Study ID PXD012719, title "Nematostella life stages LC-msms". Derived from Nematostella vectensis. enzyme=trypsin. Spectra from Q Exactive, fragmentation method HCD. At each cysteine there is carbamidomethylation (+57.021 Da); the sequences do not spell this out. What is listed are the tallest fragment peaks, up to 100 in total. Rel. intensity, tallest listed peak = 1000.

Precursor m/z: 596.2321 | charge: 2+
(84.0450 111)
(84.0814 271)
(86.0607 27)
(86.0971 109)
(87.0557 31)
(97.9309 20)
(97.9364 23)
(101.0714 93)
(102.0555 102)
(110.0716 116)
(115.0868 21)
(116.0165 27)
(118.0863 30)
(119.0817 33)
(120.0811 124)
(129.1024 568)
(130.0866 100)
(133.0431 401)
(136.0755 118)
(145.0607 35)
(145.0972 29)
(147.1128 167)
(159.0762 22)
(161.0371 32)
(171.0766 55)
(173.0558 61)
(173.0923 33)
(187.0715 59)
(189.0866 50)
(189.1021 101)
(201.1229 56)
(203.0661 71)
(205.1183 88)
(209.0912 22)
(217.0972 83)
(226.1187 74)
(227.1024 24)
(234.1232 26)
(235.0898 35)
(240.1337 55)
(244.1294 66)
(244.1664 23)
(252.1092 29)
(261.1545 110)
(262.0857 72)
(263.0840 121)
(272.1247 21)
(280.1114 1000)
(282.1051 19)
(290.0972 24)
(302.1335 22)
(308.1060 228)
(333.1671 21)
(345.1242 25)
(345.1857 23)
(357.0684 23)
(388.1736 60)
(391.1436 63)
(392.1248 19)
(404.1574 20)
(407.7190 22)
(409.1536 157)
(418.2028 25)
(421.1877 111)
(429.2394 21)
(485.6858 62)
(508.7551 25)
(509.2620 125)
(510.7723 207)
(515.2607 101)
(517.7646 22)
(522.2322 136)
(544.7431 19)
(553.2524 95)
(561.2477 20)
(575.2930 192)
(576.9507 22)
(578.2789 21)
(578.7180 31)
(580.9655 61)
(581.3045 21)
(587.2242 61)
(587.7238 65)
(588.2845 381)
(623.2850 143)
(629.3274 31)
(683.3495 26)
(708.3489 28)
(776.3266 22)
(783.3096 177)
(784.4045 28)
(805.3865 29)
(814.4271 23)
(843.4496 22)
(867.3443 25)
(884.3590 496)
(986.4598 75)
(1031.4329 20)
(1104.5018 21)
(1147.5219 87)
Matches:
#1 CFTCTTCNK (0.99)
PTMs: only the fixed ones | Molecular formula: C46H74N14O17S3 | Share of listed intensity explained: 53% | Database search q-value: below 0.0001 | Precursor neutral mass: 1190.450 Da | Residues whose order the peaks leave open: none
Peak assignments: {"84.0814": "immonium K-NH3", "87.0557": "immonium N", "120.0811": "immonium F", "129.1024": "y1-H2O", "130.0866": "y1-NH3", "133.0431": "a1", "147.1128": "y1", "244.1294": "y2-NH3", "261.1545": "y2", "262.0857": "int. TC", "280.1114": "a2", "290.0972": "b2-H2O", "308.1060": "b2", "391.1436": "b3-H2O", "404.1574": "y3-NH3", "409.1536": "b3", "421.1877": "y3", "522.2322": "y4", "587.2242": "precursor-H2O++", "587.7238": "precursor-NH3++", "623.2850": "y5", "783.3096": "y6", "867.3443": "y7-NH3", "884.3590": "y7", "1031.4329": "y8"}